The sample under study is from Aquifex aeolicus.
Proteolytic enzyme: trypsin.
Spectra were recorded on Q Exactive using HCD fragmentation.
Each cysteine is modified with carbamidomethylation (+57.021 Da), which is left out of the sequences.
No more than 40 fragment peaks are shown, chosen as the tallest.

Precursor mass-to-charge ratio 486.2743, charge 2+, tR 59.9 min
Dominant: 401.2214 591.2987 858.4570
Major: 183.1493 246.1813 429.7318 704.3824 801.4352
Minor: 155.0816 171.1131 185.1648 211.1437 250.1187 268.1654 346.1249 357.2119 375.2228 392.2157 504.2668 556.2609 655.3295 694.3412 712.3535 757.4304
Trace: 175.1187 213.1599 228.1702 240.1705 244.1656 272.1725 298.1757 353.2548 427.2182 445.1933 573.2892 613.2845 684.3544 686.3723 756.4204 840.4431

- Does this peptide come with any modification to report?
  Negative.

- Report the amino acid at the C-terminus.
  Lysine (K)

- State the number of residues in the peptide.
  9 residues.

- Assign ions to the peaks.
  246.18 y2 +VK | 375.22 y3 +E | 504.27 y4 +E | 591.30 y5 +S | 704.38 y6 +L | 801.44 y7 +P | 401.22 y7++ | 858.46 y8 +G | 429.73 y8++ | 171.11 b2 +IG | 268.17 b3 +P | 228.17 y2-H2O | 357.21 y3-H2O | 573.29 y5-H2O | 686.37 y6-H2O | 392.22 y7-H2O++ | 840.44 y8-H2O | 240.17 a3 | 155.08 int(GP) | 183.15 int(PL-CO) | 211.14 int(PL) | 298.18 int(PLS) | 346.12 int(SEE) | 427.22 int(PLSE) | 445.19 int(SEEV) | 556.26 int(PLSEE) | 655.33 int(PLSEEV)

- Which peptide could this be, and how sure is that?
  IGPLSEEVK
Conf.: confident

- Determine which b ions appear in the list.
  b2 and b3.